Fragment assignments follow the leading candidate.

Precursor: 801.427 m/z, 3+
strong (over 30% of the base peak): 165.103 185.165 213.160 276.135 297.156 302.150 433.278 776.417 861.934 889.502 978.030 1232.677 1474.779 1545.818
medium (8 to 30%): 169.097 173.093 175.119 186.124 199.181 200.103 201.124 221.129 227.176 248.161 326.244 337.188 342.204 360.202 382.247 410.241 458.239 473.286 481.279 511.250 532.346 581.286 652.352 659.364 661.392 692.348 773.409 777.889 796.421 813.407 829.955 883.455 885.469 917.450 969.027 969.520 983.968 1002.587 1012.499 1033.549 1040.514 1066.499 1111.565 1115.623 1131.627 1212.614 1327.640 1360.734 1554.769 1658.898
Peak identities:
y2 248.16
y4 433.28
y5 532.35
y6 661.39
y7 776.42
y8 889.50
y9 1002.59
y10 1131.63
y11 1232.68
y13 1360.73
y14 1474.78
y15 1545.82
y15++ 773.41
y16 1658.90
y16++ 829.96
y19++ 978.03
b2 173.09
y17-NH3++ 885.47
y19-H2O++ 969.03
y19-NH3++ 969.52
y20-NH3++ 1033.55
b3-H2O 302.15
internal QPA 297.16
internal LLD 342.20
internal PAQI 410.24
internal PAQIA 481.28
Match: ATFQPAQIANGATELLDEVGKTK (0.99)
Monoisotopic mass: 2401.2489 Da
Share of listed intensity explained: 46%
Backbone bonds with an ion: 15 of 22
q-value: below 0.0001
Neutral mass: 2401.259 Da
Residues the ladder does not order: A1-T2, F3-Q4, P5-Q7, G11-A12, G20-K21, T22-K23

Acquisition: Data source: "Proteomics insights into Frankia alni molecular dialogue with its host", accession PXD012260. The analysed material came from Frankia alni ACN14a. Experimental condition: strain: ACN14a. Proteolysis: trypsin. Mass spectrometer used: Q Exactive.